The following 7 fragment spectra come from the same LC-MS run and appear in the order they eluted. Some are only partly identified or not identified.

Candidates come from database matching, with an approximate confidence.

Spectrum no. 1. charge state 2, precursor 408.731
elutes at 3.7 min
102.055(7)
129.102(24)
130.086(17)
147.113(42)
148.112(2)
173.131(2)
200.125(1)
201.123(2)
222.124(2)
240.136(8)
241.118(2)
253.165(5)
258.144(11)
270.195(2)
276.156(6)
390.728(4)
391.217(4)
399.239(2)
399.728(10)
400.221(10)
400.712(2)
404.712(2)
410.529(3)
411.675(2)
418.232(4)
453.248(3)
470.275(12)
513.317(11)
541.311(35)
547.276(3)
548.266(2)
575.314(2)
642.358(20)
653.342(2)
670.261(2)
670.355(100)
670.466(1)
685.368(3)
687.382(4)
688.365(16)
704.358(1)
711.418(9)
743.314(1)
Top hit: IREAAEK
Posterior probability: 80%
Fragment annotation: 670.355 (b6) | 147.113 (y1) | 541.311 (b5) | 129.102 (y1-H2O) | 642.358 (a6) | 130.086 (y1-NH3) | 470.275 (b4) | 258.144 (y2-H2O) | 513.317 (a5) | 399.728 (precursor-H2O(2+)) | 400.221 (precursor-NH3(2+)) | 102.055 (E immonium) | 276.156 (y2) | 253.165 (b2-NH3) | 418.232 (y4) | 453.248 (b4-NH3) | 547.276 (y5) | 685.368 (y6-H2O) | 399.239 (b3) | 270.195 (b2)

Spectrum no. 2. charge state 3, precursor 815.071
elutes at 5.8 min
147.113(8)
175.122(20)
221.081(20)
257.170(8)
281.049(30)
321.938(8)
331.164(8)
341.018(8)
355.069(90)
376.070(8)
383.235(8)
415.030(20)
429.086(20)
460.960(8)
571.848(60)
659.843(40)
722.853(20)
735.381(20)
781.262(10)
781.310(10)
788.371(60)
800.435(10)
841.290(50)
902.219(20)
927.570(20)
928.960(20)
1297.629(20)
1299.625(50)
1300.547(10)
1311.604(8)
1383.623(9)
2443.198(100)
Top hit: no reliable match

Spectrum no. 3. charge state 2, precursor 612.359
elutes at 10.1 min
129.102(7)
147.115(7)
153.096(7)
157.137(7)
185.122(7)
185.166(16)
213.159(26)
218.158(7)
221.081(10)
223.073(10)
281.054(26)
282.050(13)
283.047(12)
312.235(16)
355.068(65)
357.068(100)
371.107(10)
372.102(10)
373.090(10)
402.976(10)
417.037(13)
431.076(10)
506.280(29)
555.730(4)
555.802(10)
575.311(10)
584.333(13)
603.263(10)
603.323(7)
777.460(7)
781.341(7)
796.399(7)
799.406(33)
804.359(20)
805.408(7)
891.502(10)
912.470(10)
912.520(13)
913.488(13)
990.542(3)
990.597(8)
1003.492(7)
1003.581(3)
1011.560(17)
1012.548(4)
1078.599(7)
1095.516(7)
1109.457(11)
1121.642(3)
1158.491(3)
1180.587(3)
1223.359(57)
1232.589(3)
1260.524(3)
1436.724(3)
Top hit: LVVLSQHNVSK
Posterior probability: 75%
Fragment annotation: 799.406 (y7) | 506.280 (y9(2+)) | 213.159 (b2) | 1011.560 (y9) | 185.166 (a2) | 891.502 (b8) | 129.102 (y1-H2O) | 147.115 (y1) | 777.460 (b7)

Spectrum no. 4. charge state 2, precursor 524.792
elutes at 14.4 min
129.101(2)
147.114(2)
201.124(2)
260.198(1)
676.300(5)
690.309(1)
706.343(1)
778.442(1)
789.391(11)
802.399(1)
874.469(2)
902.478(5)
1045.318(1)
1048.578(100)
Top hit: NRFEEIIK
Posterior probability: 90%
Molecular formula: C47H77N13O14
Share of listed intensity explained: 92%
Bond coverage: 4 of 7
Residues whose order the peaks leave open: N1-R2, F3-E5
Fragment annotation: 1048.578 (precursor) | 789.391 (b6) | 902.478 (b7) | 676.300 (b5) | 147.114 (y1) | 260.198 (y2) | 778.442 (y6)

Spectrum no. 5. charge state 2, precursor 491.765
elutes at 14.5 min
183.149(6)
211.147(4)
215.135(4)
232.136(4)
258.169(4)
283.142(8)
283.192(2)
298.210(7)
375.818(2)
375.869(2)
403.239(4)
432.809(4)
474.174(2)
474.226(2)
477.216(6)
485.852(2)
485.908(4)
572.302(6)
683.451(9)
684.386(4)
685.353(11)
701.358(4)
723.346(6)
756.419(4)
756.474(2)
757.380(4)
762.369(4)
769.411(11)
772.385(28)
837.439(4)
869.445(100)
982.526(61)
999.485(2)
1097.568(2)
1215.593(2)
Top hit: LPAEYVYK
Posterior probability: 70%
Fragment annotation: 869.445 (y7) | 982.526 (precursor) | 772.385 (y6) | 183.149 (a2) | 572.302 (y4) | 701.358 (y5) | 211.147 (b2)

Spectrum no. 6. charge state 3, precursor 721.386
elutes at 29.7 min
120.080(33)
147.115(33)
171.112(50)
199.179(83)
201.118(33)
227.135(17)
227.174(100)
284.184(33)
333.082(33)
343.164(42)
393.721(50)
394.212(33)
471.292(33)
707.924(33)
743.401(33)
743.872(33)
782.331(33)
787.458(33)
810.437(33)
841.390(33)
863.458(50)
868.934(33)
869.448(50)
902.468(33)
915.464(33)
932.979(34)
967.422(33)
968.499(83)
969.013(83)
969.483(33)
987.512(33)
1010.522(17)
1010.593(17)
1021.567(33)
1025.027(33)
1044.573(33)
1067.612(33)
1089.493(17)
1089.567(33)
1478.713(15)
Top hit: LIAQDGNMPHMIISGLPGIGK
Posterior probability: 60%
Fragment annotation: 227.174 (b2) | 199.179 (a2) | 968.499 (y19(2+)) | 932.979 (y18(2+)) | 147.115 (y1) | 284.184 (y6-NH3(2+)) | 471.292 (y5) | 868.934 (y17(2+)) | 1025.027 (y20(2+)) | 1067.612 (y11-H2O)

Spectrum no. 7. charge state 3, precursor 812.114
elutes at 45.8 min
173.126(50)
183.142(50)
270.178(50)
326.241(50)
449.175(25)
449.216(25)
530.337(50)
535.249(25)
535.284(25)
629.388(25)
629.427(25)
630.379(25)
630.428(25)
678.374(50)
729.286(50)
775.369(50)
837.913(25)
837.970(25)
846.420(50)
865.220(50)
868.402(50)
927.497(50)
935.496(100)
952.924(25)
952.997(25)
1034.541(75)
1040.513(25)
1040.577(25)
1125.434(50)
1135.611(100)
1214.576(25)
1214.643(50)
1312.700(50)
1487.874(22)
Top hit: unassigned

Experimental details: The sample: organism: Schwanniomyces etchellsii; strain: CECT 11406; material: yeast cells. The digesting enzyme was trypsin. Data were collected on TripleTOF 6600+.